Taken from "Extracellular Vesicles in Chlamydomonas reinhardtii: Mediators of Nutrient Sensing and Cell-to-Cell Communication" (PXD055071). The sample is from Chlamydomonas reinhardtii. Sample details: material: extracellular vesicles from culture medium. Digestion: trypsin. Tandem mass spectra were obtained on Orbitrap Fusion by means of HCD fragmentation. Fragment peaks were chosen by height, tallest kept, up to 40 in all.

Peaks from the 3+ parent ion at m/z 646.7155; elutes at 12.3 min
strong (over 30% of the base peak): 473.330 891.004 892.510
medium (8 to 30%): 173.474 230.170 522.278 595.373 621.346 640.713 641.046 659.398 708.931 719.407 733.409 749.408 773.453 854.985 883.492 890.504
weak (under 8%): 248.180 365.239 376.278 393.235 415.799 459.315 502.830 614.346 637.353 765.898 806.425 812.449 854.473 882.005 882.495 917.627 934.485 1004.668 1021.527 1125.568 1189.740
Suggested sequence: [TMT6plex]-YEVQGQSSK[TMT6plex]PK[TMT6plex] (99%)
Mods: a TMT 6/10/11-plex tag on the N-terminus, a TMT 6/10/11-plex tag on K9 and a TMT 6/10/11-plex tag on K11
Elemental formula: C78[13C]12H147N18[15N]3O25
Calculated monoisotopic mass: 1937.1191 Da
Backbone bonds with an ion: 10 of 10
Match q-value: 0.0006
Observed mass: 1937.125 Da
Ions assigned: 376.278: y1; 473.330: y2; 415.799: y3^2; 917.627: y4; 459.315: y4^2; 1004.668: y5; 502.830: y5^2; 1189.740: y7; 595.373: y7^2; 659.398: y8^2; 708.931: y9^2; 773.453: y10^2; 393.235: b1; 522.278: b2; 621.346: b3; 749.408: b4; 806.425: b5; 934.485: b6; 1021.527: b7; 733.409: b9^2; 365.239: a1; 640.713: precursor-H2O^3; 641.046: precursor-NH3^3; 230.170: tag ion